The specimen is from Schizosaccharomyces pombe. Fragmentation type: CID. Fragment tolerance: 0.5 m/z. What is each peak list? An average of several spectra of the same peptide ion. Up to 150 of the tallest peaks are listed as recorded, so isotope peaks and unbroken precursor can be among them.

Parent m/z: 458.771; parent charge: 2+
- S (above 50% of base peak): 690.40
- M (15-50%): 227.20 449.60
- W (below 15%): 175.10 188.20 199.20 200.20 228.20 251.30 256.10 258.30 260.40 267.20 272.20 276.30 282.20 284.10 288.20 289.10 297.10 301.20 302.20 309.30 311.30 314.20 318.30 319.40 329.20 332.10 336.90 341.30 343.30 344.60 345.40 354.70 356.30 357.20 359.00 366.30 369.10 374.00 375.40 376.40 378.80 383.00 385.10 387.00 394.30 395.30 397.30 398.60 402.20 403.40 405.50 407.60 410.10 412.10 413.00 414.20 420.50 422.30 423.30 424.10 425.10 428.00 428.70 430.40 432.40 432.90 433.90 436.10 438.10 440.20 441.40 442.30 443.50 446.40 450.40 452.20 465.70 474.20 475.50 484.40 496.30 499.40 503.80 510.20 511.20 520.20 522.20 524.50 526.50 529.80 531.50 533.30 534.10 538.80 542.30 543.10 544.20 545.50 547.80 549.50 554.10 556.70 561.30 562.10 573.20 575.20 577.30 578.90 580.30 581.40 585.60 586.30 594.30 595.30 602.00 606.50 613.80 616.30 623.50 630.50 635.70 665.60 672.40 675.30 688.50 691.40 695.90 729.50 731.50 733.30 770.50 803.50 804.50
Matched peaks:
375.40: y3+
561.30: y5+
690.40: y6+
803.50: y7+
227.20: b2+
356.30: b3+
672.40: y6-H2O+
199.20: a2+
449.60: parent-H2O++
357.20: b3+ 13C
691.40: y6+ 13C
804.50: y7+ 13C
Candidates, best first: {"ILESVVEK": 0.99}
Elemental formula: C41H73N9O14; Protein: Enhancer of mRNA-decapping protein 4-like protein pdc1 (pdc1, O13892); Location: 780-787; Order not shown by the fragments: S4-V5, V6-K8